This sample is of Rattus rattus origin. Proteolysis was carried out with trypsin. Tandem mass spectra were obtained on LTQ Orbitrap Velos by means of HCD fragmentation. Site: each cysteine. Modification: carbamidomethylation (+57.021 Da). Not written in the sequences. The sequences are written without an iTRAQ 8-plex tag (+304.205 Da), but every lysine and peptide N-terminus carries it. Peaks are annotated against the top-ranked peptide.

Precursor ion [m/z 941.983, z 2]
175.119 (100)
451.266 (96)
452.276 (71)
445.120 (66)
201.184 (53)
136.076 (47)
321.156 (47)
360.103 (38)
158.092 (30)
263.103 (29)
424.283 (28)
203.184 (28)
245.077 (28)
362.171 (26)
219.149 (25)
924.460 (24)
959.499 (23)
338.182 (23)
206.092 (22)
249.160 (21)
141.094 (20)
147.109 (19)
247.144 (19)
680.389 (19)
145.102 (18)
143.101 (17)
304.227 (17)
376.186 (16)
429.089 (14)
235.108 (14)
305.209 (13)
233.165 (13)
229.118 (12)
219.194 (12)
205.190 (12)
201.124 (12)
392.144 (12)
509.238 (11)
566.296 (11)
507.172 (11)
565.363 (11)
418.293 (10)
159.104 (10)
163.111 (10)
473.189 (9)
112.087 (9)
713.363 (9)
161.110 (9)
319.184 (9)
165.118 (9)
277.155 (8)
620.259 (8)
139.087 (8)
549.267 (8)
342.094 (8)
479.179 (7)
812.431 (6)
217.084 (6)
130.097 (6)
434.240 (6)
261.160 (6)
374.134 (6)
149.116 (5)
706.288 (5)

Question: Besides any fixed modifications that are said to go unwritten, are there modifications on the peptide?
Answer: No, none to report.

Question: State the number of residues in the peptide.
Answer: Its length is 12 residues.

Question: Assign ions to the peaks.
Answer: 112.087 imm(R-17); 136.076 imm(Y); 158.092 y1-17; 175.119 y1; 201.124 internal LD-28; 217.084 internal DE-28; 219.149 internal FV-28; 229.118 internal LD; 235.108 internal DF-28; 245.077 internal DE; 247.144 internal FV; 249.160 internal IY-28; 263.103 internal DF; 277.155 internal IY; 305.209 tag ion; 321.156 y2-17; 338.182 y2; 342.094 internal DED-18; 360.103 internal DED; 362.171 internal DFV; 374.134 internal EDF-18; 376.186 internal FDI; 392.144 internal EDF; 424.283 a1; 434.240 y3-17; 451.266 y3; 452.276 b1; 473.189 internal LDED; 507.172 internal DEDF; 509.238 internal DFVF; 549.267 y4-17; 565.363 b2; 566.296 y4; 680.389 b3; 713.363 y5; 812.431 y6; 924.460 b5; 959.499 y7

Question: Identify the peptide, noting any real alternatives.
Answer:
1. FLDEDFVFDIYR (0.99)

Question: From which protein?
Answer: Translation initiation factor eIF2 assembly protein (Cdc123, Q62834, Rattus norvegicus), residues 225 to 236 (shared; other genes: 1).

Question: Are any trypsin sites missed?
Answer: Zero.